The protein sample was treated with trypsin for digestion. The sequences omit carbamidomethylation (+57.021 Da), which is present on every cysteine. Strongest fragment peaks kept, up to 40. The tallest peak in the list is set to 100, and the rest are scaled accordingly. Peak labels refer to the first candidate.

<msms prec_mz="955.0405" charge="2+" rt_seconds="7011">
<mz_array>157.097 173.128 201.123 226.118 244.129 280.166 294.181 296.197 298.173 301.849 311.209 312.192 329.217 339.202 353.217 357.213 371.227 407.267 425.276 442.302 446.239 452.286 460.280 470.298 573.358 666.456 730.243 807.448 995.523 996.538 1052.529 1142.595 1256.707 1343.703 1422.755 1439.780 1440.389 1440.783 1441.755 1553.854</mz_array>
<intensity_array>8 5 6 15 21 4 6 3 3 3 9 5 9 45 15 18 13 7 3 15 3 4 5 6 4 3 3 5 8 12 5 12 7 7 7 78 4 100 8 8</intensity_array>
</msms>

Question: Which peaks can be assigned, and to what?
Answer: y4 (460.280); y5 +L (573.358); y7 +FS (807.448); y9 +ST (995.523); y10 +F (1142.595); y13 +PSL (1439.780); b2 +GV (157.097); b3 +S (244.129); b4 +L (357.213); b5 +L (470.298); y3-H2O (371.227); y13-NH3 (1422.755); b3-H2O (226.118); b4-H2O (339.202); b5-H2O (452.286); a4 (329.217); a5 (442.302); internal-SL-CO (173.128); internal-SL (201.123); internal-LPS-H2O (280.166); internal-LPS (298.173); y13 13C (1440.783)

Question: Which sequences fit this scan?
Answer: GVSLLPSLFSTFSLALEK - very strong

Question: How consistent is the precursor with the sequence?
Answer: Against the calculated m/z of 955.0377, the error is +2.9 ppm.

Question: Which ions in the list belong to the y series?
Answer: y4, y5, y7, y9, y10 and y13.

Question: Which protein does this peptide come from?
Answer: FAS1 domain-containing protein (SMACR_01367, A0A8S8ZUV7), residues 326 to 343.

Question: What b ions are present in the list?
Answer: b2, b3, b4 and b5.